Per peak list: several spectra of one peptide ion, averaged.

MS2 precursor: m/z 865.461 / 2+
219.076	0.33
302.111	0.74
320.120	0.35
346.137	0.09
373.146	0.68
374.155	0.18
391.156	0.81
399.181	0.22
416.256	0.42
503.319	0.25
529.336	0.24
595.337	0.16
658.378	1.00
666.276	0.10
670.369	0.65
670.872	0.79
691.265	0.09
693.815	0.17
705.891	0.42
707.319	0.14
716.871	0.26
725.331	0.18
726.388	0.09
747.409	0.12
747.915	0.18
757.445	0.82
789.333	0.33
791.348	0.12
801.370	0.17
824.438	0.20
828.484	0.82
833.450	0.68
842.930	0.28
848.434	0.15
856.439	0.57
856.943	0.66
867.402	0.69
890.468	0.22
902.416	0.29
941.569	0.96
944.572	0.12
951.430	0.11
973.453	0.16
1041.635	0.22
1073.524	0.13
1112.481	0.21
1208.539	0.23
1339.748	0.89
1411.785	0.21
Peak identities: [(416.26, "y3 +LQR"), (529.34, "y4 +L"), (658.38, "y5 +E"), (757.45, "y6 +V"), (828.48, "y7 +A"), (941.57, "y8 +L"), (1339.75, "y12"), (670.37, "y12^2"), (705.89, "y13^2 +A"), (219.08, "b2 +M[Oxidation]A"), (320.12, "b3 +T"), (391.16, "b4 +A"), (789.33, "b8"), (902.42, "b9 +L"), (973.45, "b10 +A"), (747.41, "y14-H2O^2"), (302.11, "b3-H2O"), (373.15, "b4-H2O"), (725.33, "b8-CH4SO"), (833.45, "p-CH4SO^2"), (856.44, "p-H2O^2"), (856.94, "p-NH3^2"), (399.18, "internal-PSDV"), (374.16, "b4-H2O isotope"), (670.87, "y12^2 isotope"), (747.92, "y14-H2O^2 isotope")]
Putative IDs:
* M[Oxidation]ATAPSDVLAVELLQR, 99%
Calculated mass: 1728.9080 Da
Explained intensity: 75%
Bond coverage: 9 of 15
Residues whose order the peaks leave open: M1-A2, P5-V8, L14-R16

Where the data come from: The sample was obtained from Zea mays. The technique used to fragment the peptides was CID.